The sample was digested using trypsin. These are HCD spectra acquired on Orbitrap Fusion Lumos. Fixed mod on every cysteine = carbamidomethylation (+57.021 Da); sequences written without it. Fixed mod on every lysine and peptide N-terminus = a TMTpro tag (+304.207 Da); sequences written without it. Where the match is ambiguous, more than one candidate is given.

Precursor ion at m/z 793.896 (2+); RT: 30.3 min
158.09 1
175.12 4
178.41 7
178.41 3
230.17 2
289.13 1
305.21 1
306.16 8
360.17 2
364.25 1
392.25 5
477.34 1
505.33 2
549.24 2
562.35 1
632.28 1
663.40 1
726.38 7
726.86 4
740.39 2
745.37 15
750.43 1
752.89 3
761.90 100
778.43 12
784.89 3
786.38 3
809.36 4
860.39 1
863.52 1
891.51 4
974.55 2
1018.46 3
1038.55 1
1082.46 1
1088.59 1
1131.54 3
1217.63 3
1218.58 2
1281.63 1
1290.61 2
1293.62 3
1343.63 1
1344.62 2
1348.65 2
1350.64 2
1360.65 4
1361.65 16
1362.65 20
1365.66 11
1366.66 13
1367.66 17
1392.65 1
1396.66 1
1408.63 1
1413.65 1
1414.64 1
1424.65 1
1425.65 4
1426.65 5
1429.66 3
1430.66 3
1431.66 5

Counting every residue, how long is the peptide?
Length: 11 residues.

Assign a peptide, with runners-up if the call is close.
SLGTDLM[+15.9949]NEMR
Confidence in the match: 0.99

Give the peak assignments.
158.09: y(1)-NH3
175.12: y(1)
289.13: y(2)-NH3
305.21: tag ion
306.16: y(2)
364.25: a(1)
392.25: b(1)
477.34: a(2)
505.33: b(2)
549.24: y(4)
562.35: b(3)
632.28: y(5)-CH4SO
663.40: b(4)
745.37: y(6)-CH4SO
750.43: a(5)
761.90: precursor-CH4SO++
778.43: b(5)
784.89: precursor-H2O++
809.36: y(6)
860.39: y(7)-CH4SO
863.52: a(6)
891.51: b(6)
974.55: b(7)-CH4SO
1018.46: y(9)-CH4SO
1038.55: b(7)
1082.46: y(9)
1088.59: b(8)-CH4SO
1131.54: y(10)-CH4SO
1217.63: b(9)-CH4SO
1281.63: b(9)